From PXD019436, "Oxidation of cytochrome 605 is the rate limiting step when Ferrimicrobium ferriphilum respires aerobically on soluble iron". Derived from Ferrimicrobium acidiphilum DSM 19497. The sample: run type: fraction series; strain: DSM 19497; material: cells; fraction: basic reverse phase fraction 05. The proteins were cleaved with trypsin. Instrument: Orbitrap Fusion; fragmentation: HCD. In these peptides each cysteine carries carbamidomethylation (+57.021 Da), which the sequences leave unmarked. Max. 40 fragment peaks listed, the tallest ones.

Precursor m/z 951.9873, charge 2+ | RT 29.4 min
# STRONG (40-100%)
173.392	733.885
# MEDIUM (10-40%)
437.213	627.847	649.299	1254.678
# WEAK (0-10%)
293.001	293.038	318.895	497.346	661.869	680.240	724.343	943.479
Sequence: HALDPDAPIIRDDLEGR
Chance of being right: 0.60
Close rivals: something else (0.40)
Observed mass: 1901.960 Da
Fragment assignments: b4 = 437.213, y11^2+ = 627.847, b6 = 649.299, y13^2+ = 733.885, p-17^2+ = 943.479, y11 = 1254.678